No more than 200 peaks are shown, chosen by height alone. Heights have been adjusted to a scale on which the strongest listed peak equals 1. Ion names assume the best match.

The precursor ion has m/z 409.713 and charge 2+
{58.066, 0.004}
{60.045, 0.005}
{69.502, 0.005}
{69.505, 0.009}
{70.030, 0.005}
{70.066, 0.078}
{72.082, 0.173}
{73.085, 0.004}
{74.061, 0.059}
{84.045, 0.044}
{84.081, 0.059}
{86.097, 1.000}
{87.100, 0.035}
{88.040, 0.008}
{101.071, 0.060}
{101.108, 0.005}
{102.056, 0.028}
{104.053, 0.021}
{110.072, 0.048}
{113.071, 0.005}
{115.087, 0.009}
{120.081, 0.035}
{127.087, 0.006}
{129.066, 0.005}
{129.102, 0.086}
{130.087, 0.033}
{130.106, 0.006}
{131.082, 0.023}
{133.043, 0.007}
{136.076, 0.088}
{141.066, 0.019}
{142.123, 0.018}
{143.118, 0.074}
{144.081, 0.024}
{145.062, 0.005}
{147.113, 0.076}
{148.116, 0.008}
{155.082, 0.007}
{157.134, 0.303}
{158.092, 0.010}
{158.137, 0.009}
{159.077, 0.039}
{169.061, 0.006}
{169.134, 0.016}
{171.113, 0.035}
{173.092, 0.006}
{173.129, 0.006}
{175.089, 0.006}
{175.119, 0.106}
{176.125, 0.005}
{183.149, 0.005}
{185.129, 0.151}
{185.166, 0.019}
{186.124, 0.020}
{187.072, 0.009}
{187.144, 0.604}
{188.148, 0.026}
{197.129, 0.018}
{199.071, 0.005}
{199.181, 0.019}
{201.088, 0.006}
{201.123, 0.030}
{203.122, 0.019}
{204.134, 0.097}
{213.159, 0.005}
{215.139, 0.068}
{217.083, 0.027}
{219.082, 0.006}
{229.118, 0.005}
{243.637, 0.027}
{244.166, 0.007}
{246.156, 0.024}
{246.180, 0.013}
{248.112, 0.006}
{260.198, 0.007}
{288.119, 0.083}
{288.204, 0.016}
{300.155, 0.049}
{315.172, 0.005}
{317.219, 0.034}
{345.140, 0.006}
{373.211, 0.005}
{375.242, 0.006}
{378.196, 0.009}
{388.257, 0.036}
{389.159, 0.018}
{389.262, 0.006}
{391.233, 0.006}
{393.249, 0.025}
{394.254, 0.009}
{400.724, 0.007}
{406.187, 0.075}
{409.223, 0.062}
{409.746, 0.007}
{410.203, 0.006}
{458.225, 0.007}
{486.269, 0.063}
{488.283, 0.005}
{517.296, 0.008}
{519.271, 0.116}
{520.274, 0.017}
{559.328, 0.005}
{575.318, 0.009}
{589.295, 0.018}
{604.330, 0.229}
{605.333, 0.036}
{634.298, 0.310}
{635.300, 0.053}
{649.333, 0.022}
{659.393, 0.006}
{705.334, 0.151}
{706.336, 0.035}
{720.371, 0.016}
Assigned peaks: Imm-L/I (86.097), Imm-L/I iso1 (87.100), Imm-D (88.040), Imm-C(cam) (133.043), a2 (157.134), y1-NH3 (158.092), a2 iso1 (158.137), int AD-CO (159.077), y1 (175.119), b2 (185.129), int AD (187.072), int DL-CO (201.123), int DL (229.118), y2 (246.156), b3 (300.155), y3-NH3 (389.159), y3 (406.187), y4 (519.271), y4 iso1 (520.274), y5 (634.298), y5 iso1 (635.300), y6 (705.334), y6 iso1 (706.336)
Candidate sequences:
- LADLC[Carbamidomethyl]AR - 75%
- IADLC[Carbamidomethyl]AR - 20%
Precursor neutral mass: 817.411 Da

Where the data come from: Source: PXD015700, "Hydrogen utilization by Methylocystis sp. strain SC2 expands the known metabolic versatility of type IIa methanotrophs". The origin of the sample is Methylocystis hydrogenophila. Conditions of this sample: strain: SC2; material: cells. enzyme=trypsin. Acquisition was done on Q Exactive.